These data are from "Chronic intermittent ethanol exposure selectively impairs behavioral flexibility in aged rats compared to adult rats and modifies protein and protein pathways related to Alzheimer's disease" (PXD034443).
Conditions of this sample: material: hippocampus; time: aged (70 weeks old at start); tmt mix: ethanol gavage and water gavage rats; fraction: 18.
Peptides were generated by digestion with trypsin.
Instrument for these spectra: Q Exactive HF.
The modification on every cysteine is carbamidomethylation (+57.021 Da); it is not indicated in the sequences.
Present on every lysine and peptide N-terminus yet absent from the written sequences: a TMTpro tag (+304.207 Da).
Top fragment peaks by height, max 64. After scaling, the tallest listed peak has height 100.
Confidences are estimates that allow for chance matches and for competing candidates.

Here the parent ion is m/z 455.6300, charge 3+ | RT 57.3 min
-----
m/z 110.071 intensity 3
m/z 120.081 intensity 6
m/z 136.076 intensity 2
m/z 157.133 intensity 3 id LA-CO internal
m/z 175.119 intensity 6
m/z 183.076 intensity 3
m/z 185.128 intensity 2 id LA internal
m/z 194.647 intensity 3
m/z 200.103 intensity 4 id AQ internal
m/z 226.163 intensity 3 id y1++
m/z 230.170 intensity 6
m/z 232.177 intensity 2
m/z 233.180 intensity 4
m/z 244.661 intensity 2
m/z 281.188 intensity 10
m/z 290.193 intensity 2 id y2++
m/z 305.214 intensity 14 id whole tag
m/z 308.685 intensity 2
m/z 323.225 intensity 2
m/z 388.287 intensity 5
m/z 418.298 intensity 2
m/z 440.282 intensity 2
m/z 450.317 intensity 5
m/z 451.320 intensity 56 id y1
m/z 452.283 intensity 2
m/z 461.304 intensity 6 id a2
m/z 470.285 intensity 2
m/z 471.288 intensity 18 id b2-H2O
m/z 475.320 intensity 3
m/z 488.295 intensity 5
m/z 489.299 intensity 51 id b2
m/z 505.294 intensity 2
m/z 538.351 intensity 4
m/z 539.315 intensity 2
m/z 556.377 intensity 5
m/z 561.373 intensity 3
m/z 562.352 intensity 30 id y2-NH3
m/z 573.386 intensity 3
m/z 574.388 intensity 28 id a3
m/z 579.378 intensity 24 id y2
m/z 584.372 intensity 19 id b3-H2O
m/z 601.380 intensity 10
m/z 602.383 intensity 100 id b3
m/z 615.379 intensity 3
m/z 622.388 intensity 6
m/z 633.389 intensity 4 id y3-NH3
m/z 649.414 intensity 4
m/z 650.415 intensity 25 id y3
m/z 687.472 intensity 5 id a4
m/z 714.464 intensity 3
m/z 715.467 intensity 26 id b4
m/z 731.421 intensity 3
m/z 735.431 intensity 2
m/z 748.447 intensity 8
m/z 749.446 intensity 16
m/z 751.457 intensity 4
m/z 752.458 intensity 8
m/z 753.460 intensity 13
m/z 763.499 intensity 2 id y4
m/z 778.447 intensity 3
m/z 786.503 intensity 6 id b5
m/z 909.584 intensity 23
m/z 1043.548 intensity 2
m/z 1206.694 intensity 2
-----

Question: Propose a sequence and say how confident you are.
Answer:
1. PSLLAQK 98%

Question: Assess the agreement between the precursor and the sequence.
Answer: Against the calculated m/z of 455.6301, the error is -0.2 ppm.